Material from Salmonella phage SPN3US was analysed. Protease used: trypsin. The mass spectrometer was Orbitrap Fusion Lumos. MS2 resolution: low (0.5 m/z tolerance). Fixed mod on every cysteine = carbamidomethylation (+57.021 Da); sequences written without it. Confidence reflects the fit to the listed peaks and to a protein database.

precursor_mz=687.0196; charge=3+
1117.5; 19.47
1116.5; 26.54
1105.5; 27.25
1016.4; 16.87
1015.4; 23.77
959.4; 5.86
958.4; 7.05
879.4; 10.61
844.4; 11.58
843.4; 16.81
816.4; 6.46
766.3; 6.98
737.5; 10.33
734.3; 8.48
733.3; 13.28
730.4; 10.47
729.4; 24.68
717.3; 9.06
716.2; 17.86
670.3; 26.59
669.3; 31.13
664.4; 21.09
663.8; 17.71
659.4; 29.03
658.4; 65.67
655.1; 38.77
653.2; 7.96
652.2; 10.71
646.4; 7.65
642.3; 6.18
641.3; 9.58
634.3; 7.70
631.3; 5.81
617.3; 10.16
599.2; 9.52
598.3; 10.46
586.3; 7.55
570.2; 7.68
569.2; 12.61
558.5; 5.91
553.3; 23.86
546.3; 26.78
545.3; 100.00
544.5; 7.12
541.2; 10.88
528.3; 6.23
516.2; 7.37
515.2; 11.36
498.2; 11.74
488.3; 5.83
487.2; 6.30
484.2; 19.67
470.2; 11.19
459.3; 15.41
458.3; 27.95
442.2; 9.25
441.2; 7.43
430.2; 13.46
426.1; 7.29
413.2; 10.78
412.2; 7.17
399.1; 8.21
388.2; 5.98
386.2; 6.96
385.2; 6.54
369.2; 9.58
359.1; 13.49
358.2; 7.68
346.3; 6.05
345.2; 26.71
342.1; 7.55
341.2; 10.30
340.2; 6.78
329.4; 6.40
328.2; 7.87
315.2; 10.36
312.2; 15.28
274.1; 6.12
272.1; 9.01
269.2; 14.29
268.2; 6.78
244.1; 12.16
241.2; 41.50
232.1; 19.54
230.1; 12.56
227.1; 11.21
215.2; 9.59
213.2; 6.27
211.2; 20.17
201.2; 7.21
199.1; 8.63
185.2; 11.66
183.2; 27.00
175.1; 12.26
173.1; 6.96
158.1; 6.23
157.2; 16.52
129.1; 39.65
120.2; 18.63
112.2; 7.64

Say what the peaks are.
175.1 is y1 +R | 232.1 is y2 +G | 345.2 is y3 +L | 173.1 is y3^2+ | 458.3 is y4 +L | 545.3 is y5 +S | 658.4 is y6 +L | 729.4 is y7 +A | 843.4 is y8 +N | 958.4 is y9 +D | 1015.4 is y10 +G | 1116.5 is y11 +T | 663.8 is y13^2+ +PL | 737.5 is y14^2+ +F | 272.1 is b3 +GVD | 386.2 is b4 +N | 515.2 is b5 +E | 586.3 is b6 +A | 733.3 is b7 +F | 328.2 is y3-NH3 | 441.2 is y4-NH3 | 528.3 is y5-NH3 | 641.3 is y6-NH3 | 498.2 is b5-NH3 | 569.2 is b6-NH3 | 716.2 is b7-NH3 | 129.1 is a2 | 244.1 is a3 | 487.2 is a5 | 157.2 is b2 or y1-H2O | 120.2 is F immonium | 546.3 is y5 isotope | 659.4 is y6 isotope | 717.3 is b7-NH3 isotope | 730.4 is y7 isotope | 844.4 is y8 isotope | 1016.4 is y10 isotope | 1117.5 is y11 isotope

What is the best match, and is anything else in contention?
GVDNEAFPLTGDNALSLLGR
Match probability: 99%